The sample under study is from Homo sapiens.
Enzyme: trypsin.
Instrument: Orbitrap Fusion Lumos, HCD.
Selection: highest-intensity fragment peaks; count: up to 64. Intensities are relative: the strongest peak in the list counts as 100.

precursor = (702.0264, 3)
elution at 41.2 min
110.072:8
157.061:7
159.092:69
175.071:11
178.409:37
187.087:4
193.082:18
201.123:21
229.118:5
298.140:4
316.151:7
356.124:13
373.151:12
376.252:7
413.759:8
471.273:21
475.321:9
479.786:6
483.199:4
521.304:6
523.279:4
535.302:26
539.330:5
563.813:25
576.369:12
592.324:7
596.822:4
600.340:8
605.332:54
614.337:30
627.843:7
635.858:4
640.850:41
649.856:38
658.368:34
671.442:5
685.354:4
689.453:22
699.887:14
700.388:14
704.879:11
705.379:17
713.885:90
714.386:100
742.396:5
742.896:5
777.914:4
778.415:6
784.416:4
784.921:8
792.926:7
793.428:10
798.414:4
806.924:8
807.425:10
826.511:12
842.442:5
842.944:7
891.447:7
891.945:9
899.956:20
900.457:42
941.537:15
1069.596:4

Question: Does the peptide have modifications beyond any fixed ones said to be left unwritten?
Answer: Yes: a TMTpro tag on the N-terminus.

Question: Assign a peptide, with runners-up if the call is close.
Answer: [TMTpro]-AVTLHDQGTAQWADLSS [99%]

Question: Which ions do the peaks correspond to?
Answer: imm H 110.07 | imm W 159.09 | y(2)-H2O 175.07 | y(2) 193.08 | int. VT 201.12 | int. DL 229.12 | int. DLS-H2O 298.14 | int. DLS 316.15 | int. WAD 373.15 | b(1) 376.25 | b(5)++ 413.76 | b(6)++ 471.27 | b(2) 475.32 | b(7)++ 535.30 | b(8)++ 563.81 | b(3) 576.37 | b(9)-H2O++ 605.33 | b(9)++ 614.34 | b(10)-H2O++ 640.85 | b(10)++ 649.86 | b(4)-H2O 671.44 | b(4) 689.45 | b(11)-H2O++ 704.88 | b(11)-H2O++ isotope 705.38 | b(11)++ 713.89 | b(11)++ isotope 714.39 | b(12)-NH3++ 798.41 | b(12)++ 806.92 | b(12)++ isotope 807.43 | b(5) 826.51 | b(13)++ 842.44 | b(13)++ isotope 842.94 | b(14)-NH3++ 891.45 | b(14)-NH3++ isotope 891.95 | b(14)++ 899.96 | b(14)++ isotope 900.46 | b(6) 941.54 | b(7) 1069.60